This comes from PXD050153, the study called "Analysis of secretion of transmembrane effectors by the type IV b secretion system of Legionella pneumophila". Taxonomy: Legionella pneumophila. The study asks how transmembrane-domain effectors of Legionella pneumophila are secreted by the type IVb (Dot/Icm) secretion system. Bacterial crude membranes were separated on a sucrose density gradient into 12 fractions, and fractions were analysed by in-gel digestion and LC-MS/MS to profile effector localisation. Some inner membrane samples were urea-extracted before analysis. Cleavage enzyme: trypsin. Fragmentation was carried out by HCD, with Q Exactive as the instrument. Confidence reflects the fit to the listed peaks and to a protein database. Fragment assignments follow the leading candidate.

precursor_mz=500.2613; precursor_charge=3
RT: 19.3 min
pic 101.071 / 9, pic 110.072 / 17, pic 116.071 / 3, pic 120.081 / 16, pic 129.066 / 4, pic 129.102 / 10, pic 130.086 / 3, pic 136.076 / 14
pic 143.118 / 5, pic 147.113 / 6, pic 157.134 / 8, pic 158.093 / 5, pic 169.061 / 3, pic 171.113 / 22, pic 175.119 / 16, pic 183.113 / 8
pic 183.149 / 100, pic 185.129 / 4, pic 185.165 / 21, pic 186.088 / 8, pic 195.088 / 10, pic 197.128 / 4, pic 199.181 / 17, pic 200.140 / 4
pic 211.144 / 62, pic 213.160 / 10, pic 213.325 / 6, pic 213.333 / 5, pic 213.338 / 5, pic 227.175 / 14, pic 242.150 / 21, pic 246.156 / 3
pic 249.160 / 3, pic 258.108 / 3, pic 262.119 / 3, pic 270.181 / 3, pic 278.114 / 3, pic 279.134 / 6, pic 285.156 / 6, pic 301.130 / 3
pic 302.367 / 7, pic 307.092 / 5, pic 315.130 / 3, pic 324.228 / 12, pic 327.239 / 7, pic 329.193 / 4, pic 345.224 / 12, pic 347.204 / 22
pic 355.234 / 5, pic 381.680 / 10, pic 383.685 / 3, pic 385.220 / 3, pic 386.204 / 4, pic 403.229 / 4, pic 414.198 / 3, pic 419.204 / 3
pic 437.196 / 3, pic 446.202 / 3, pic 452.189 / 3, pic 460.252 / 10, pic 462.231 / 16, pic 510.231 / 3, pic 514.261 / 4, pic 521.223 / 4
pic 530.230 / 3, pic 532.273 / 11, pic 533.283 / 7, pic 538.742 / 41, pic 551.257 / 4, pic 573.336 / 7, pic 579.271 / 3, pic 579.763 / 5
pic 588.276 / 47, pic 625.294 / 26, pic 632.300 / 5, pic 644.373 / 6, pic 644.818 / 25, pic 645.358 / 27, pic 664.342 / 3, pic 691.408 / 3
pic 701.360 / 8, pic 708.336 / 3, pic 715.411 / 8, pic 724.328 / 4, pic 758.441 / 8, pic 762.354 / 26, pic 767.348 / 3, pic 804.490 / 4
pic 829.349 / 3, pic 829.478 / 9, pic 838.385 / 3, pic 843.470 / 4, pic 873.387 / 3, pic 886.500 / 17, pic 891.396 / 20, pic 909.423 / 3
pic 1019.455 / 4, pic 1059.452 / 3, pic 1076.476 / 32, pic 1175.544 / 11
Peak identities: 175.119 y1+, 246.156 y2+, 347.204 y3+, 462.231 y4+, 625.294 y5+, 762.354 y6+, 381.680 y6++, 891.396 y7+, 446.202 y7++, 1019.455 y8+, 510.231 y8++, 1076.476 y9+, 538.742 y9++, 1175.544 y10+, 588.276 y10++, 644.818 y11++, 701.360 y12++, 211.144 b2+, 324.228 b3+, 158.093 y1-NH3+, 329.193 y3-H2O+, 873.387 y7-H2O+, 437.196 y7-H2O++, 1059.452 y9-NH3+, 530.230 y9-NH3++, 579.271 y10-H2O++, 579.763 y10-NH3++, 183.149 a2+, 185.165 internal IV-CO, 186.088 internal GQ, 199.181 internal LI-CO, 213.160 internal IV, 227.175 internal LI, 258.108 internal QE, 270.181 internal IVG, 285.156 internal VGQ, 301.130 internal HY, 315.130 internal GQE, 414.198 internal VGQE, 452.189 internal GQEH, 101.071 imm Q, 110.072 imm H, 136.076 imm Y
Top hit: PLIVGQEHYDTAR
Match probability: 99%
Modified residues: none | Formula: C66H103N19O21 | Calculated monoisotopic mass: 1497.7576 Da | Precursor mass error: +3.0 ppm | Share of listed intensity explained: 64% | Taxon: Legionella pneumophila | Specificity: one end was not made by the enzyme